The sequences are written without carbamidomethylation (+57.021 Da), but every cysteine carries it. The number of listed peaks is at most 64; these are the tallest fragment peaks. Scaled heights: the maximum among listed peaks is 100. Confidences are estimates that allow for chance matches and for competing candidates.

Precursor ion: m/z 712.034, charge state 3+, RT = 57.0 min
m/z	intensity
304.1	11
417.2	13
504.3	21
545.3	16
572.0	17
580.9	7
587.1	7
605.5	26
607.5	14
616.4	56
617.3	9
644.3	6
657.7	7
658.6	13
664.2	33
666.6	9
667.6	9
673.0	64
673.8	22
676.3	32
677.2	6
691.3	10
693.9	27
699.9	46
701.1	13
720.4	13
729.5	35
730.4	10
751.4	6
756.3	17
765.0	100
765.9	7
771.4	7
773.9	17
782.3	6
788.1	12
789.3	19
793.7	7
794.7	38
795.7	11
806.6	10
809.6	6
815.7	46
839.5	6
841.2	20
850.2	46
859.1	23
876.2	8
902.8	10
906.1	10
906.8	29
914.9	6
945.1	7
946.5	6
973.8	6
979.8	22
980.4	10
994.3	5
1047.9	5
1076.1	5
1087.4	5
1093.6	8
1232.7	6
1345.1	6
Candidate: DLHAEYM(+15.99)ATIALIATSIER - 0.99
Elemental formula: C93H152N24O31S
Calculated mass: 2133.0776 Da
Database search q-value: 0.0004
Source protein: Adenylosuccinate lyase (C8U37_11340, A0A2T5IIG7)
Position in protein: 217-235
Order not shown by the fragments: D1-Y6, M7-I10
Ion assignments:
- b15²⁺, 815.7
- b6, 729.5
- y6, 676.3
- y5, 605.5
- y4, 504.3
- y7, 789.3
- y3, 417.2
- y2, 304.1
- b6+i, 730.4
- b18²⁺, 980.4
- y8, 902.8
- b7 or y16-H2O²⁺, 876.2
- y7-H2O, 771.4
- b11, 1232.7
- y6+i, 677.2
- y9, 973.8

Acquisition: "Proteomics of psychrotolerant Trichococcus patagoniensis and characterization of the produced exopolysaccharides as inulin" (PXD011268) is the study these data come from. Sample origin: Trichococcus patagoniensis. Conditions of this sample: strain: DSM 18806T; material: cells; treatment: growth at 30 °C; extract: French press lysate, in-gel tryptic digest; fraction: gel slice b. Digest: trypsin. The peptide ions were fragmented by CID; the mass spectrometer was LTQ Orbitrap. MS2 resolution: low (0.5 m/z tolerance).